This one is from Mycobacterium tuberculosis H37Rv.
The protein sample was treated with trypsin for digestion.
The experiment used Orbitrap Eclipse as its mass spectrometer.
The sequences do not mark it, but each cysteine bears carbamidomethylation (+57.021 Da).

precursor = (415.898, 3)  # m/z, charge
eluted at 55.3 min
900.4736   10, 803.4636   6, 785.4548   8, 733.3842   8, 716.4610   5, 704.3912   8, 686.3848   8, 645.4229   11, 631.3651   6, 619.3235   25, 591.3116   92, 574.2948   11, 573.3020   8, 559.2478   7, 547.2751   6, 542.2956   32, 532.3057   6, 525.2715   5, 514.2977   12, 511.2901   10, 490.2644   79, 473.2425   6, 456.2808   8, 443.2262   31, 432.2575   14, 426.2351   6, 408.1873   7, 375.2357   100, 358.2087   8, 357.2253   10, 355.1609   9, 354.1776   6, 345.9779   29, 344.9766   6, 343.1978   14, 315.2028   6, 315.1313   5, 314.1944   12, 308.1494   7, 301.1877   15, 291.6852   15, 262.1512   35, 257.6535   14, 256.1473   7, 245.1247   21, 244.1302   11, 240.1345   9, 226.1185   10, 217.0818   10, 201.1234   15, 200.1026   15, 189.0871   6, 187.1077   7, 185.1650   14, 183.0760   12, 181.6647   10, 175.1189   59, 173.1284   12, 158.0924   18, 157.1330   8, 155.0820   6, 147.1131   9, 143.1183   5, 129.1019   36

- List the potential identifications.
  AQKDVLTDLSR, 99%

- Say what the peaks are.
  y3	375.2357
y5	591.3116
y4	490.2644
y1	175.1189
y2	262.1512
b5	542.2956
b4	443.2262
y2-NH3	245.1247
y1-NH3	158.0924
b2	200.1026
int(LS)	201.1234
int(KDV)	343.1978
b2-NH3	183.0760
a5	514.2977
int(LS-CO)	173.1284
int(KD)	244.1302
y3-H2O	357.2253
y8-H2O	900.4736
int(TD)	217.0818
y7-H2O	785.4548
y5-H2O	573.3020
int(KDVL)	456.2808
y3-NH3	358.2087
y6-H2O	686.3848
y6	704.3912
int(TD-CO)	189.0871
y7	803.4636
b5-NH3	525.2715

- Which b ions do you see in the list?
  b2, b4 and b5.